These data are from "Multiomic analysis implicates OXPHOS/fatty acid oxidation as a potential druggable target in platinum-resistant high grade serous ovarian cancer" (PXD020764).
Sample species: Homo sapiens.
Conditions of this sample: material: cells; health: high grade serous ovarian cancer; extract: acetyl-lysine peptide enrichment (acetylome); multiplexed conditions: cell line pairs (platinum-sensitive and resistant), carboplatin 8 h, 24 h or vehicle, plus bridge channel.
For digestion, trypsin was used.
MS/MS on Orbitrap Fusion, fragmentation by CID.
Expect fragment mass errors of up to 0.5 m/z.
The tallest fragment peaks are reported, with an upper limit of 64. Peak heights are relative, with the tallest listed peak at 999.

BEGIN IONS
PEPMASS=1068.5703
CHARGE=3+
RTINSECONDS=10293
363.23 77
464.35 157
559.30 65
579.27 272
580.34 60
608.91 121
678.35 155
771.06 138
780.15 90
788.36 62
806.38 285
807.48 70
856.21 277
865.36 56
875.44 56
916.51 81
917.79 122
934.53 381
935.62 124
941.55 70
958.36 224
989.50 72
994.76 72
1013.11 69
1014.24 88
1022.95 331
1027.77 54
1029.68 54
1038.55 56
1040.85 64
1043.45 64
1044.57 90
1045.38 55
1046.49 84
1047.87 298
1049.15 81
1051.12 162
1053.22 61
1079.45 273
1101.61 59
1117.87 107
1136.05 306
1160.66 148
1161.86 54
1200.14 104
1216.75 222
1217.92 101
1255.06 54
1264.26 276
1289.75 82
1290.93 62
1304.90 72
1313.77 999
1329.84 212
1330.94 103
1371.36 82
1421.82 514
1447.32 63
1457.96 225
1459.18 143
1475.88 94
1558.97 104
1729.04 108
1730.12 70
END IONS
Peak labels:
| m/z | ion |
|---|---|
| 363.23 | y3 |
| 464.35 | y4 |
| 579.27 | y5 |
| 580.34 | y5 isotope |
| 608.91 | b8(2+) |
| 678.35 | y6 |
| 780.15 | b11(2+) |
| 788.36 | y7-H2O |
| 806.38 | y7 |
| 807.48 | y7 isotope |
| 856.21 | b12-H2O(2+) |
| 875.44 | b5 |
| 916.51 | y8-H2O |
| 934.53 | y8 |
| 935.62 | y8 isotope |
| 958.36 | b13(2+) |
| 989.50 | b6 |
| 994.76 | y16(2+) |
| 1022.95 | b14(2+) |
| 1029.68 | y9-H2O |
| 1047.87 | y9 |
| 1079.45 | b15(2+) |
| 1117.87 | b7 |
| 1136.05 | b16(2+) |
| 1160.66 | y10 |
| 1161.86 | y10 isotope |
| 1200.14 | b17(2+) |
| 1216.75 | b8 |
| 1217.92 | b8 isotope |
| 1289.75 | y11 |
| 1290.93 | y11 isotope |
| 1329.84 | b9 |
| 1330.94 | b9 isotope |
| 1457.96 | b10 |
| 1475.88 | y12 |
| 1558.97 | b11 |
| 1729.04 | b12 |
| 1730.12 | b12 isotope |
Peptide: (tmt)-FLEQQNQVLQTK(ac)WELLQQVDTSTR (high, 99%)
Mods: a TMT 6/10/11-plex tag on the N-terminus and acetylation on K12
Calculated mass: 3202.6825 Da
Precursor error: +2.0 ppm
Backbone bonds with an ion: 17 of 23
From protein: Keratin, type II cytoskeletal 1 (KRT1, P04264)
Precursor neutral mass: 3202.689 Da
Stretches of unproven order: F1-Q5, S22-R24